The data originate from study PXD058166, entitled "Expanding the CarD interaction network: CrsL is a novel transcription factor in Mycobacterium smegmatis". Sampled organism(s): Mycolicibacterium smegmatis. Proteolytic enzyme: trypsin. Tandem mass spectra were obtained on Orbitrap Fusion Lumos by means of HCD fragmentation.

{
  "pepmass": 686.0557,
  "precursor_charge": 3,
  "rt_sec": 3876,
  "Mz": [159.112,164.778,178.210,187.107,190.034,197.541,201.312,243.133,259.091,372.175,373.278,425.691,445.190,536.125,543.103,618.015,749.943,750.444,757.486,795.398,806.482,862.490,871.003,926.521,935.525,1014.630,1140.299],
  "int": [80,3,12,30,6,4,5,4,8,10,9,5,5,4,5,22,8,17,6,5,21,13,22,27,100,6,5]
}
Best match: SVEELEELLKERLDLIK
Certainty: probable
Competing matches: none
Mods: none | Theoretical neutral mass: 2055.1463 Da | Precursor mass error: -0.5 ppm | Matched intensity: 79% | Cleavages seen: 7 of 16 | Protein's organism: Mycolicibacterium smegmatis | Observed mass: 2055.145 Da | Residues the ladder does not order: S1-V2, E6-L9, K10-E11, R12-D14, L15-K17
Matched peaks:
m/z 159.112: a2
m/z 187.107: b2
m/z 243.133: internal-EL
m/z 259.091: internal-EE
m/z 372.175: internal-EEL
m/z 373.278: y3
m/z 445.190: b4
m/z 749.943: y12²⁺
m/z 757.486: y6
m/z 806.482: y13²⁺
m/z 862.490: y14-NH3²⁺
m/z 871.003: y14²⁺
m/z 926.521: y15-H2O²⁺
m/z 935.525: y15²⁺
m/z 1014.630: y8